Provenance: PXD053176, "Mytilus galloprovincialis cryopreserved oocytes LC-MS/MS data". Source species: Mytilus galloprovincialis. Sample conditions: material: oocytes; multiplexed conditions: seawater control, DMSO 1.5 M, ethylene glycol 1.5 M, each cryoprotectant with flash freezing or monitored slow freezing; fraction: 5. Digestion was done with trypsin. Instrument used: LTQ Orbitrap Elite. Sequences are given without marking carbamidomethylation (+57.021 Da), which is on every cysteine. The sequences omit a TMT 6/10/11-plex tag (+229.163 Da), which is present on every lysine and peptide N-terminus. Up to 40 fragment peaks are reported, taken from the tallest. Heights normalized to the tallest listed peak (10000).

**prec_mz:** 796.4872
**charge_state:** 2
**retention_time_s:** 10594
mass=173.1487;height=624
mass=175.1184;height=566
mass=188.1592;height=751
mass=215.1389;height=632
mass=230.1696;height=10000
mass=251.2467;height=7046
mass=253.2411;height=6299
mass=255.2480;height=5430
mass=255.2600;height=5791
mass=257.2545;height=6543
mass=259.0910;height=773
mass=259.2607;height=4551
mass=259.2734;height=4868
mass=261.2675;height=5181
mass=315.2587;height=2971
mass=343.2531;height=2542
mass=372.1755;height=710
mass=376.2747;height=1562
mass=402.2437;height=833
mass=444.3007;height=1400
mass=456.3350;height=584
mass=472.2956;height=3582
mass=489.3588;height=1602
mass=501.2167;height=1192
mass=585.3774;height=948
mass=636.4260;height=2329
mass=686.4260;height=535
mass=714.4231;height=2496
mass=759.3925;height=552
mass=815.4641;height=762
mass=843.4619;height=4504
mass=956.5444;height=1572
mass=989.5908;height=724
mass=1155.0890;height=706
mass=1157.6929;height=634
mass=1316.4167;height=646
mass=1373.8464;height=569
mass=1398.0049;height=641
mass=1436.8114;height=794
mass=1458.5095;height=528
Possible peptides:
  IEIEEIFLK [0.99]
PTMs: only the fixed ones
Theoretical neutral mass: 1590.9638 Da
Precursor mass error: -2.5 ppm
Bonds covered: 8 of 8
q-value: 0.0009
Precursor neutral mass: 1590.960 Da
Residues whose order the peaks leave open: none
Identified fragments: y1+ at 376.2747 | y2+ at 489.3588 | y3+ at 636.4260 | b1+ at 343.2531 | b2+ at 472.2956 | b3+ at 585.3774 | b4+ at 714.4231 | b5+ at 843.4619 | b6+ at 956.5444 | y6-H2O+ at 989.5908 | a1+ at 315.2587 | a2+ at 444.3007 | a4+ at 686.4260 | a5+ at 815.4641 | EIE internal at 372.1755 | EIEE internal at 501.2167 | intact tag at 230.1696